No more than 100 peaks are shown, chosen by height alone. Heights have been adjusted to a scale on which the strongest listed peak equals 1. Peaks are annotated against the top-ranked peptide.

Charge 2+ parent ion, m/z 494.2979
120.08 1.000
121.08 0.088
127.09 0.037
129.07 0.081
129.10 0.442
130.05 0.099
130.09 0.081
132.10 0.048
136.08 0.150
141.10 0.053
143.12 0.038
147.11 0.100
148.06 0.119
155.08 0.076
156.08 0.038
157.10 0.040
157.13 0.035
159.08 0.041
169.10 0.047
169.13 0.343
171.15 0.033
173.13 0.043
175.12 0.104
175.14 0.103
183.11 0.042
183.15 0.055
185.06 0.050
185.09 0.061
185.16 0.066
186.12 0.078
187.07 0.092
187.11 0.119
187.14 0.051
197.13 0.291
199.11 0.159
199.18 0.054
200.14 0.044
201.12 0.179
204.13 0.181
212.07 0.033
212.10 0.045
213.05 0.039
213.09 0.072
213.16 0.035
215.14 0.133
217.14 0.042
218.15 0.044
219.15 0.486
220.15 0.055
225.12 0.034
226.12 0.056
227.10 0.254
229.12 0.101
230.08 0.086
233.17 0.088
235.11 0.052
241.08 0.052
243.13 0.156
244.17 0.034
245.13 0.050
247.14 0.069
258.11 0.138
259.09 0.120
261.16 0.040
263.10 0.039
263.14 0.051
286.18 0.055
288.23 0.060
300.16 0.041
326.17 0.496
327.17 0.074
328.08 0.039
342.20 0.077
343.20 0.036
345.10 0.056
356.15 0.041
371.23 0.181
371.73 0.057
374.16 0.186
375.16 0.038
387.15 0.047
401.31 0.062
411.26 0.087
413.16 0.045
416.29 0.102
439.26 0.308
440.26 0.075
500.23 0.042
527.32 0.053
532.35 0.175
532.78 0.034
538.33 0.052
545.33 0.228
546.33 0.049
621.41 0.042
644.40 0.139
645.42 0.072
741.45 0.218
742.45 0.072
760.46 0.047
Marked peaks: 120.08 [immonium F], 326.17 [int PVE], 219.15 [a2], 129.10 [y1-H2O], 439.26 [int PVEI], 545.33 [y5], 741.45 [y7], 204.13 [y2], 371.23 [y7++], 644.40 [y6], 187.11 [y2-NH3], 416.29 [y4], 147.11 [y1], 121.08 [immonium F isotope], 130.09 [y1-NH3], 186.12 [y2-H2O], 342.20 [int VEI], 440.26 [int PVEI isotope], 327.17 [int PVE isotope], 742.45 [y7 isotope], 247.14 [b2], 371.73 [y7++ isotope], 286.18 [y3-NH3], 220.15 [a2 isotope], 527.32 [y5-H2O], 538.33 [int PVEIV], 546.33 [y5 isotope]
ID: VFPVEIVGK
ID confidence: high
Mods: none
Elemental formula: C48H78N10O12
Monoisotopic mass: 986.5801 Da
Matched intensity: 47%
Bonds covered: 6 of 8
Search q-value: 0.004
Protein: 40S ribosomal protein S7 (AA0117_g4813, A0A177DCQ1)
Protein positions: 140-148
Neutral mass: 986.581 Da
Residues whose order the peaks leave open: V1-F2, I6-V7

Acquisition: Sample details: organism: Alternaria alternata; material: resting conidia. The proteins underwent trypsin digestion. Spectra from Q Exactive.